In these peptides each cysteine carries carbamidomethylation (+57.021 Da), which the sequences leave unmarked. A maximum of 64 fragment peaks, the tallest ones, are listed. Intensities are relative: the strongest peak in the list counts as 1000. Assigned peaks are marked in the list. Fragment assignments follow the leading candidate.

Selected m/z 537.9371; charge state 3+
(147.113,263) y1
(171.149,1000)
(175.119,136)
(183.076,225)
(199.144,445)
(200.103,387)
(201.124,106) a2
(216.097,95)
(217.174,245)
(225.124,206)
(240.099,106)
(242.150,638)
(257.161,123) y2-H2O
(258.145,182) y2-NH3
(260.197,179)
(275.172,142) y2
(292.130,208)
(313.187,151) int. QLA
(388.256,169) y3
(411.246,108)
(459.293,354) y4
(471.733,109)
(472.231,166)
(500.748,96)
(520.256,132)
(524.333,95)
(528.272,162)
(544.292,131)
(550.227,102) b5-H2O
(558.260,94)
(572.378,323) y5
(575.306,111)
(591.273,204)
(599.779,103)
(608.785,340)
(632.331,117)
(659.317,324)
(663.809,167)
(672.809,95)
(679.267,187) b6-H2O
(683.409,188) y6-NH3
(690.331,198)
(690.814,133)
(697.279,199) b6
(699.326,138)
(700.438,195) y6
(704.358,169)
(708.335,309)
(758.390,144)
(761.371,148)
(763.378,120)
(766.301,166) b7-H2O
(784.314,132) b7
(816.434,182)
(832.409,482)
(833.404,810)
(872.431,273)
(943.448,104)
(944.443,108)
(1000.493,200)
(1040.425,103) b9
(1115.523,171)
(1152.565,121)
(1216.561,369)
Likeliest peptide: EVHDSESQQLALQK (99%)
Modifications: none
Chemical formula: C67H110N20O26
Precursor error: -0.3 ppm
Explained intensity: 23%
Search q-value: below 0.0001
Protein match: Serine/threonine-protein kinase MRCK beta (CDC42BPB, E1BP72)
Protein's organism: Bos taurus
Precursor neutral mass: 1610.789 Da
Likely co-fragmented peptide: VVAQTDGANVDM[Oxidation]HLK, 3+, precursor 538.60. Ions: b2 199.14, y2 260.20, y4 544.29, y5 659.32, y6 758.39, y7 872.43, y9 1000.49, y10 1115.52, y11 1216.56

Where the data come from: Sample from Bos taurus. Experimental condition: material: testes parenchyma. Protein cleavage by trypsin. Fragment spectra were generated by HCD and measured on Q Exactive.